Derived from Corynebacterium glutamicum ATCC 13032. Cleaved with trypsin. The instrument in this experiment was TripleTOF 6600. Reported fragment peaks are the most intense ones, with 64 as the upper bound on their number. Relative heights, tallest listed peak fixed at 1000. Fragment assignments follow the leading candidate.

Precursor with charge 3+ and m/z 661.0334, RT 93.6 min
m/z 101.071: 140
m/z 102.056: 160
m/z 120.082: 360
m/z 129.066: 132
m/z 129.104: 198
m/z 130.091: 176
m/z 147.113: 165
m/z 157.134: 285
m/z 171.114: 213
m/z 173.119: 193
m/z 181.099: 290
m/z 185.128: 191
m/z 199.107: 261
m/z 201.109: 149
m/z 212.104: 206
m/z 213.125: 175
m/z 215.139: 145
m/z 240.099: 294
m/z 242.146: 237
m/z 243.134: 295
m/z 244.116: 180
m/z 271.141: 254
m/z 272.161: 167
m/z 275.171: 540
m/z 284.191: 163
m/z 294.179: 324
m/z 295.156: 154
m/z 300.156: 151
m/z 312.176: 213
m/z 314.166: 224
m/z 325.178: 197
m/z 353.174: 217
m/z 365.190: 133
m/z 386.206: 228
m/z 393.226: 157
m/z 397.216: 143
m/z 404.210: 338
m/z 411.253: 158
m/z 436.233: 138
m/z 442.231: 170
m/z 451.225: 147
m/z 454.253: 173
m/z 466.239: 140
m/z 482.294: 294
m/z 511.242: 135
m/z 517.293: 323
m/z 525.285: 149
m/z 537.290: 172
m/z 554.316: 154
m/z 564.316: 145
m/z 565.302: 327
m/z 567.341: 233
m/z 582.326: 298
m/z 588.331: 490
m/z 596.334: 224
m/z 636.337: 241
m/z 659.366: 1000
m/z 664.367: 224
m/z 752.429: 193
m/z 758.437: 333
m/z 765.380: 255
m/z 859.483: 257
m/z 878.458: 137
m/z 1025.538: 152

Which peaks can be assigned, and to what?
147.11 y1 | 275.17 y3 | 404.21 y4 | 517.29 y5 | 588.33 y6 | 659.37 y7 | 758.44 y8 | 859.48 y9 | 271.14 b3 | 582.33 b6 | 752.43 b8 | 386.21 y4-H2O | 451.23 b5-H2O | 564.32 b6-H2O | 565.30 b6-NH3 | 664.37 b7-NH3 | 129.10 a2 | 242.15 internal-VAA | 272.16 internal-TVA | 300.16 internal-LEG | 482.29 internal-PTIVA | 101.07 Q immonium

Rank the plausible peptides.
VGNPTIVALEQTVAALEGAK (0.99)

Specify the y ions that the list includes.
y1, y3, y4, y5, y6, y7, y8 and y9.